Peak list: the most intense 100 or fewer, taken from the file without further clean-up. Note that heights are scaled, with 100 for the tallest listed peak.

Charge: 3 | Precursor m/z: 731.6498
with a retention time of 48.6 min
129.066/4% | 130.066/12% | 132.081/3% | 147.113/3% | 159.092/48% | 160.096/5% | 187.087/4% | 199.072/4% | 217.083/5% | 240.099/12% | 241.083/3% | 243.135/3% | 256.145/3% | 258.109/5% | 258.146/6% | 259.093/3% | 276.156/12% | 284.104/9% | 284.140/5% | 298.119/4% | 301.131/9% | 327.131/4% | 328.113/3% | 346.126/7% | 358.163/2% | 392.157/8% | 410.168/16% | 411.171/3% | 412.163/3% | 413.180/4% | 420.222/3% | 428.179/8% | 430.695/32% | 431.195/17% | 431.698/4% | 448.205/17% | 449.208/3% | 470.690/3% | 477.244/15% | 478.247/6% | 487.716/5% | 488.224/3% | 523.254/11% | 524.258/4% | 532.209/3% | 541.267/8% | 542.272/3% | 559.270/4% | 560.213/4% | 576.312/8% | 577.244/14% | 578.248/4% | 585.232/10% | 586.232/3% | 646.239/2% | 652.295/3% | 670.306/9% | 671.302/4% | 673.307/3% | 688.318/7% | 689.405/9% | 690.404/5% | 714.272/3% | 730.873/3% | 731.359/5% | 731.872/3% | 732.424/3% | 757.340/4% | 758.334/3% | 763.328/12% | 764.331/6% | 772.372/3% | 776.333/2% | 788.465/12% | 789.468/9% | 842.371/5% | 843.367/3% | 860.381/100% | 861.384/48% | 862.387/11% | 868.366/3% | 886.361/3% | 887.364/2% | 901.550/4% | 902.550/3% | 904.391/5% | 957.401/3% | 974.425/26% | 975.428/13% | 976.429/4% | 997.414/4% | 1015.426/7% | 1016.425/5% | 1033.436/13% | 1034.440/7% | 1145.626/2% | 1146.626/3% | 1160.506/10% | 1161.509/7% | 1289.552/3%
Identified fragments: y1 = 147.11, immonium W = 159.09, immonium W+i = 160.10, y3-H2O²⁺ = 187.09, int ES-H2O = 199.07, int ES = 217.08, b2-H2O = 240.10, b2-NH3 = 241.08, int LE = 243.14, int PW-CO = 256.15, b2 = 258.11, y2-H2O = 258.15, int EE = 259.09, y2 = 276.16, int PW = 284.14, int WN = 301.13, b3-H2O = 327.13, b3-NH3 = 328.11, int ESE = 346.13, int PWE = 413.18, b4-H2O = 428.18, y7²⁺ = 430.70, y7²⁺+i = 431.20, y7²⁺+2i = 431.70, y4 = 448.21, y4+i = 449.21, y8²⁺ = 487.72, int SEEW = 532.21, b5-H2O = 541.27, b5-H2O+i = 542.27, b5 = 559.27, y5 = 577.24, y5+i = 578.25, int PWEGD = 585.23, int PWEGD+i = 586.23, b6-H2O = 670.31, b6 = 688.32, int PWEGDE = 714.27, b7-H2O = 757.34, y6 = 763.33, y6+i = 764.33, y7-H2O = 842.37, y7-H2O+i = 843.37, y7 = 860.38, y7+i = 861.38, y7+2i = 862.39, b8 = 904.39, y8-NH3 = 957.40, y8 = 974.43, y8+i = 975.43, y8+2i = 976.43, b9-H2O = 1015.43, b9-H2O+i = 1016.43, b9 = 1033.44, b9+i = 1034.44, y9 = 1160.51, y9+i = 1161.51, y10 = 1289.55
Ranked matches:
  EQSTLESEEWNPWEGDEK [0.99]
PTMs: none
Theoretical neutral mass: 2191.9182 Da
Error: +4.3 ppm
Matched intensity: 73%
Backbone bonds with an ion: 12 of 17
Observed mass: 2191.928 Da
Residues whose order the peaks leave open: E1-Q2, S3-L5, S7-E8, G15-D16

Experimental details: Organism(s): Homo sapiens. Proteins were subjected to digestion with trypsin. Method used for fragmentation: HCD.